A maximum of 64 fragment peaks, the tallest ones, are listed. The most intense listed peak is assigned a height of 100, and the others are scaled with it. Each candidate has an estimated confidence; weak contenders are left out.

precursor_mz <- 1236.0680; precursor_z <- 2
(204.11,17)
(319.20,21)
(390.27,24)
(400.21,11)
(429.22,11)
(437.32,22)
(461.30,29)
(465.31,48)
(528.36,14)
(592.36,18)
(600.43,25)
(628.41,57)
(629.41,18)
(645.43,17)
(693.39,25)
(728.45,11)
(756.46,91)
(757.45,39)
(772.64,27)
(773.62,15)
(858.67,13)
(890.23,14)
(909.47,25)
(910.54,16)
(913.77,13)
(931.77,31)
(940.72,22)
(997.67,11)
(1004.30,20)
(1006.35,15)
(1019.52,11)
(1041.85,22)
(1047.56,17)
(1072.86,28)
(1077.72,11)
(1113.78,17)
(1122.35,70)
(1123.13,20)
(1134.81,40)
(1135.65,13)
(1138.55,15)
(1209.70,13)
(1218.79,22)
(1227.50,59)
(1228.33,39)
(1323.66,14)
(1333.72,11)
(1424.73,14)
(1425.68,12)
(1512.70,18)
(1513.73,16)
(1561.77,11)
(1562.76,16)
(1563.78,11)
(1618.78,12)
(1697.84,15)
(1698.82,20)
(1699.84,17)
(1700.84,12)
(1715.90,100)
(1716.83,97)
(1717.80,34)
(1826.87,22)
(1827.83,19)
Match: LDVHYQPGHTNATQSETMAADGK (firm, 99%)
Molecular formula: C103H159N31O38S
Calculated monoisotopic mass: 2470.1183 Da
Precursor error: +1.3 ppm
Share of listed intensity explained: 73%
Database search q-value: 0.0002
Observed mass: 2470.121 Da
Order not fixed by the main ion series: L1-D2, V3-H4, T13-Q14, S15-E16, G22-K23
Labelled peaks:
- y2, 204.11
- y3, 319.20
- y4, 390.27
- a4, 437.32
- y5, 461.30
- b4, 465.31
- y6, 592.36
- a5, 600.43
- b5, 628.41
- b5 isotope, 629.41
- y7, 693.39
- a6, 728.45
- b6, 756.46
- b6 isotope, 757.45
- y17 2+, 858.67
- y9, 909.47
- b8, 910.54
- b17 2+, 940.72
- y19 2+, 1004.30
- a9 or y10-H2O, 1019.52
- b9, 1047.56
- y21 2+, 1122.35
- b21 2+, 1134.81
- y11, 1138.55
- y12, 1209.70
- precursor-H2O 2+, 1227.50
- y13, 1323.66
- b12, 1333.72
- y14, 1424.73
- y14 isotope, 1425.68
- y15, 1561.77
- b14, 1562.76
- b14 isotope, 1563.78
- y16, 1618.78
- y17-H2O, 1697.84
- y17-NH3, 1698.82
- y17-NH3 isotope, 1699.84
- y17, 1715.90
- y17 isotope, 1716.83
- y18-NH3, 1826.87
- y18-NH3 isotope, 1827.83

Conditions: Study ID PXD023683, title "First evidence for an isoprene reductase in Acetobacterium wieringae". Sample conditions: organism: enrichment culture (Acetobacterium wieringae and Comamonas sp.); material: cells; medium: H2/bicarbonate minimal medium; treatment: no isoprene; time: 10 days. Enzyme: trypsin. Which instrument and fragmentation? Orbitrap Fusion Lumos and HCD. Fragment tolerance: 0.5 m/z.